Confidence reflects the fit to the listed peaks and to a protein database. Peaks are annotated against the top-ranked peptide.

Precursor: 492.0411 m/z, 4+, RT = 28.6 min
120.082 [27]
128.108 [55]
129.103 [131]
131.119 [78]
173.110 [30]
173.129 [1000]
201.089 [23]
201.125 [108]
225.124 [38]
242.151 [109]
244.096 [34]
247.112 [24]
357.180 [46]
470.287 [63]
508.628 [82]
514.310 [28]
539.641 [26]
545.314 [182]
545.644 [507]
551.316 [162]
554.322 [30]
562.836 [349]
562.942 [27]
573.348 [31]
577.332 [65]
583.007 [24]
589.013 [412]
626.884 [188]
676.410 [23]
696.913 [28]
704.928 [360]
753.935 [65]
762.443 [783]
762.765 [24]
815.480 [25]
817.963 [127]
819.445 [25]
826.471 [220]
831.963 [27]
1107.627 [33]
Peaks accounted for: 120.082 is immonium F, 173.129 is a2, 201.125 is b2, 242.151 is internal-IQ, 244.096 is internal-QD, 357.180 is internal-IQD, 470.287 is y12+++, 508.628 is y13+++, 514.310 is y8++, 551.316 is y14+++, 554.322 is y9-NH3++, 562.836 is y9++, 589.013 is y15+++, 626.884 is y10++, 676.410 is y11++, 704.928 is y12++, 753.935 is y13-NH3++, 762.443 is y13++, 817.963 is y14-NH3++, 826.471 is y14++, 1107.627 is y9-NH3
Best match: SIIQDGVKPPRLIFRPE 0.99
Modifications: none
Formula: C90H149N25O24
Calculated mass: 1964.1207 Da
Explained intensity: 76%
Backbone bonds with an ion: 8 of 16
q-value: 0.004
Specificity: one end was not made by the enzyme
Order not shown by the fragments: S1-I2, P10-E17

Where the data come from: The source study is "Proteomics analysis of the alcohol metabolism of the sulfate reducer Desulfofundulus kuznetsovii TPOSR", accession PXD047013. The sample material stems from Desulfofundulus sp. TPOSR. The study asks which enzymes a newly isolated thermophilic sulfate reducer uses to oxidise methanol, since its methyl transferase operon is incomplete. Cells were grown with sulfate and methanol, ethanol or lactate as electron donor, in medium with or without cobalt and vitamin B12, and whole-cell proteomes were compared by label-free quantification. Sample conditions: strain: TPOSR (DSM 110707); genome: GCF_011393055.1; material: cells; treatment: methanol (20 mM) as electron donor; time: mid-exponential phase. Proteolysis: trypsin. The peptide ions were fragmented by HCD; the mass spectrometer was Orbitrap Exploris 480.